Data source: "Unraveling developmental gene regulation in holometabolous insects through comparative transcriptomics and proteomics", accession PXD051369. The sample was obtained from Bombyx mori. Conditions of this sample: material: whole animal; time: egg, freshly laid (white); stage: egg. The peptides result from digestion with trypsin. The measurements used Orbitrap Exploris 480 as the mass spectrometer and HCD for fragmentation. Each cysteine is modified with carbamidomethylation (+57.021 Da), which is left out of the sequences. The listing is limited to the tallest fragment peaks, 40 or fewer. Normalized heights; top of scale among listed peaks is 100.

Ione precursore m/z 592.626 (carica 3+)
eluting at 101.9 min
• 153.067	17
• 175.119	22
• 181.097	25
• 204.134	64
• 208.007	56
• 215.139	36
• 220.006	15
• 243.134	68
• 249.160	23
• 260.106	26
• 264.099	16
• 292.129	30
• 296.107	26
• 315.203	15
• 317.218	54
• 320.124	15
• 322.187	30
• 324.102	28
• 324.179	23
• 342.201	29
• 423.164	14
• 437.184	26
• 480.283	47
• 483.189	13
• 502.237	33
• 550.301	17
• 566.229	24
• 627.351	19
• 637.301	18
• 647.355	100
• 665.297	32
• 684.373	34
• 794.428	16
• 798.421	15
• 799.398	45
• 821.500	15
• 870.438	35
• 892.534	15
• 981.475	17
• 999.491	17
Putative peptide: LEVCYIEANGFYLGK, confident, 99%
Mods: only the fixed ones
Calculated monoisotopic mass: 1774.8600 Da
Explained intensity: 44%
Backbone bonds with an ion: 10 of 14
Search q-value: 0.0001
Measured neutral mass: 1774.856 Da
Fragment ions:
• 153.067	17 ?
• 175.119	22 ?
• 181.097	25 ?
• 204.134	64 y2
• 208.007	56 ?
• 215.139	36 a2
• 220.006	15 ?
• 243.134	68 b2
• 249.160	23 ?
• 260.106	26 ?
• 264.099	16 ?
• 292.129	30 ?
• 296.107	26 ?
• 315.203	15 ?
• 317.218	54 y3
• 320.124	15 ?
• 322.187	30 ?
• 324.102	28 ?
• 324.179	23 ?
• 342.201	29 b3
• 423.164	14 ?
• 437.184	26 internal-CYI
• 480.283	47 y4
• 483.189	13 ?
• 502.237	33 b4
• 550.301	17 ?
• 566.229	24 internal-CYIE
• 627.351	19 y5
• 637.301	18 a5
• 647.355	100 ?
• 665.297	32 b5
• 684.373	34 y6
• 794.428	16 ?
• 798.421	15 y7
• 799.398	45 ?
• 821.500	15 ?
• 870.438	35 ?
• 892.534	15 ?
• 981.475	17 y9-NH3
• 999.491	17 ?